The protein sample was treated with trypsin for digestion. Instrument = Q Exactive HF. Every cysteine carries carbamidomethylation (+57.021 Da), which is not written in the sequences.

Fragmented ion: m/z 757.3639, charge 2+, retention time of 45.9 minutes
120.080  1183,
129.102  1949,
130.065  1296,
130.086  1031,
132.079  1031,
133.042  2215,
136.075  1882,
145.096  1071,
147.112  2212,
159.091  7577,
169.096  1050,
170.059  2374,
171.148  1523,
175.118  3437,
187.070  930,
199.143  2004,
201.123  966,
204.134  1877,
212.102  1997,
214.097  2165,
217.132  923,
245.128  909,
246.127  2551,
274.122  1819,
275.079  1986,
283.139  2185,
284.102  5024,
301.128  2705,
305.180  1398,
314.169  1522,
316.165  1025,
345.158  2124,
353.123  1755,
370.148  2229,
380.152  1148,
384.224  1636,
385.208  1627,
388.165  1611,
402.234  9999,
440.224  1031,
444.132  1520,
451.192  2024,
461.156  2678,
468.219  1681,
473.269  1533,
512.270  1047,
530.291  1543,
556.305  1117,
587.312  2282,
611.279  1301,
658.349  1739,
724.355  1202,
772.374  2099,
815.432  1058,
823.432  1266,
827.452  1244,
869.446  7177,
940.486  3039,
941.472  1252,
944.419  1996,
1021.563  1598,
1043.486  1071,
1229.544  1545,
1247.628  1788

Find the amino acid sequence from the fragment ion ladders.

Precursor neutral mass is 1512.713 Da (m/z 757.3639, charge state 2+).

y ions, from the C-terminus, starting at water plus a proton (19.018):
y1 147.112: +128.094 = K
y2 204.134: +57.022 = G
y3 305.180: +101.046 = T
y4 402.234: +97.054 = P
y5 473.269: +71.035 = A
y6 530.291: +57.022 = G
y7 587.312: +57.021 = G
y8 658.349: +71.037 = A
y10 869.446: +211.097 = a gap that may be N + P (this step gives no order)
y11 940.486: +71.040 = A
Gap between the last y ion and the whole peptide (MH+): 573.23 = a gap that this step does not resolve

The b ladder begins at 1.007 (a proton) and is read from the N-terminus:
b2 301.128: +300.121 = a gap that may be H + Y, or N + W (this step gives no order)
b3 461.156: +160.028 = C(+57.02)

Across the two ladders, b 461.156 to the complement of y 940.486: 113.09 = L/I

Combined: [300.121]CLA[211.097]AGGAPTGK. These steps give only the mass of each gap. L stands for leucine or isoleucine, which have the same mass.

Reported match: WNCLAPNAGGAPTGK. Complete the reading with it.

WN weighs 300.122, for the gap of 300.121.
PN weighs 211.096, for the gap of 211.097.
The whole peptide comes to 1512.714 Da, against 1512.713 measured.

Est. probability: 99%
Marked peaks: 129.102 -> y1-H2O, 130.086 -> y1-NH3, 133.042 -> C(cam) immonium, 147.112 -> y1, 159.091 -> W immonium, 169.096 -> int(AP), 204.134 -> y2, 212.102 -> int(PN), 246.127 -> int(CL-CO), 274.122 -> int(CL), 275.079 -> int(NC), 283.139 -> int(APN), 284.102 -> b2-NH3, 301.128 -> b2, 305.180 -> y3, 345.158 -> int(CLA), 384.224 -> y4-H2O, 385.208 -> y4-NH3, 388.165 -> int(NCL), 402.234 -> y4, 444.132 -> b3-NH3, 461.156 -> b3, 468.219 -> int(PNAGGA), 473.269 -> y5, 530.291 -> y6, 587.312 -> y7, 658.349 -> y8, 869.446 -> y10, 940.486 -> y11